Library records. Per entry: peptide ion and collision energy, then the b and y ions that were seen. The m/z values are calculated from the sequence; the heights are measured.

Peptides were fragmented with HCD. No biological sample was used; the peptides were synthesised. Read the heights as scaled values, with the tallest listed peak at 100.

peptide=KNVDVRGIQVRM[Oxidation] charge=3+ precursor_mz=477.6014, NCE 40
166.05 14 y1
243.15 7 b2
342.21 4 b3
421.22 7 y3
438.25 7 y7 2+
457.24 21 b4
487.78 100 y8 2+
505.79 7 b9 2+
545.30 14 y9 2+
549.28 7 y4
555.32 32 b10 2+
594.83 14 y10 2+
651.85 43 y11 2+
719.39 11 y6

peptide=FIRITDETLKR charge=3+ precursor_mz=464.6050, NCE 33
152.11 1 y2 2+
175.12 100 y1
208.65 22 y3 2+
209.13 6 b3 2+
259.18 63 y4 2+
261.16 10 b2
265.68 3 b4 2+
303.21 89 y2
316.20 6 b5 2+
323.70 34 y5 2+
373.71 15 b6 2+
381.21 7 y6 2+
416.30 85 y3
417.26 21 b3
431.74 5 y7 2+
438.23 5 b7 2+
488.28 3 y8 2+
488.76 2 b8 2+
517.35 62 y4
530.34 9 b4
566.33 42 y9 2+
622.87 48 y10 2+
631.39 7 b5
646.39 19 y5
746.42 69 b6
761.42 13 y6
862.46 5 y7
875.46 22 b7
975.55 2 y8
976.51 7 b8

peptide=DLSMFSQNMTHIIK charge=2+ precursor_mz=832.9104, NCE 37
147.11 38 y1
229.12 100 b2
260.20 30 y2
316.15 98 b3
373.28 17 y3
510.34 40 y4
536.28 9 y9 2+
611.39 26 y5
681.29 15 b6
742.43 11 y6
856.47 26 y7
984.53 15 y8
1071.56 62 y9
1218.63 36 y10
1349.67 6 y11

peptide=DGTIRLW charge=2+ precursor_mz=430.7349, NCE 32
173.06 13 b2
205.10 21 y1
274.10 11 b3
318.18 10 y2
474.28 73 y3
543.29 14 b5
587.37 100 y4
688.41 39 y5
745.44 12 y6

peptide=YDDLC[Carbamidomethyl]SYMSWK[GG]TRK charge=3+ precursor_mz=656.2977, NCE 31
147.11 4 y1
279.10 28 b2
303.21 5 y2
394.12 46 b3
404.26 11 y3
416.74 2 y5 2+
460.26 5 y6 2+
507.21 4 b4
525.78 10 y7 2+
607.31 16 y8 2+
646.40 16 y4
650.83 41 y9 2+
730.84 96 y10 2+
787.38 47 y11 2+
832.48 14 y5
844.90 100 y12 2+
902.41 91 y13 2+
919.51 35 y6
1050.55 28 y7
1213.61 9 y8
1300.65 15 y9
1460.68 3 y10

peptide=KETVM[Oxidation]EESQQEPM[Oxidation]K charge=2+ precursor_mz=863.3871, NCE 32
147.11 5 y1
258.14 7 b2
294.15 5 y2
359.19 4 b3
391.20 53 y3
458.26 6 b4
520.24 4 y4
734.34 3 b6
863.38 100 b7
950.41 3 b8
992.44 5 y8
1078.47 5 b9
1121.48 7 y9
1206.53 4 b10
1268.51 7 y10
1335.57 23 b11
1468.63 6 y12

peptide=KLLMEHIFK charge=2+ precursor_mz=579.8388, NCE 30
147.11 30 y1
242.19 14 b2
294.18 47 y2
355.27 11 b3
376.71 16 b6 2+
407.27 8 y3
433.25 9 b7 2+
459.25 3 y7 2+
486.31 3 b4
515.79 7 y8 2+
544.32 15 y4
615.35 7 b5
673.37 15 y5
752.41 24 b6
804.41 42 y6
865.50 31 b7
917.49 100 y7
1012.56 19 b8
1030.58 59 y8